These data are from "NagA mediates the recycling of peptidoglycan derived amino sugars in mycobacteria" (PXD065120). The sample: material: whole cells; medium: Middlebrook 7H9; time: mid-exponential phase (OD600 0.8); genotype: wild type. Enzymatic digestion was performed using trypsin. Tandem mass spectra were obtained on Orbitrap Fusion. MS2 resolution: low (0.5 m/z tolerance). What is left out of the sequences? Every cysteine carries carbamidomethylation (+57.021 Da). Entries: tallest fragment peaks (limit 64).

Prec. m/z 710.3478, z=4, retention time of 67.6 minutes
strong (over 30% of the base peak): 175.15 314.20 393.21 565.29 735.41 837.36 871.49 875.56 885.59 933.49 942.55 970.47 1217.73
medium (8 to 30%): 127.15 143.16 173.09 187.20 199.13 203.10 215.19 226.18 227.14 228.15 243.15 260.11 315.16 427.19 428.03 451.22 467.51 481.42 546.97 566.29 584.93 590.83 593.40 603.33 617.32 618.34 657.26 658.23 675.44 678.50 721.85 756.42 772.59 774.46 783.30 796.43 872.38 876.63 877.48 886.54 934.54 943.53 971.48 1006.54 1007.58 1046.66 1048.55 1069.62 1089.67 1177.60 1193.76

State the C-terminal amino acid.
It is arginine (R).

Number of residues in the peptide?
It has 26 residues.

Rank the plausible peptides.
  DGTFVHVDVVPETHKEDPTGIGDAFR - very high

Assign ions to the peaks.
mz,ion
175.15,y1
393.21,y3
565.29,y5
678.50,y6
735.41,y7
933.49,y9
467.51,y9 2+
1048.55,y10
1177.60,y11
721.85,y13 2+
772.59,y14 2+
837.36,y15 2+
885.59,y16 2+
590.83,y16 3+
173.09,b2
657.26,b6
756.42,b7
871.49,b8
970.47,b9
1069.62,b10
566.29,y5 M+1
872.38,b8 M+1
934.54,y9 M+1
971.48,b9 M+1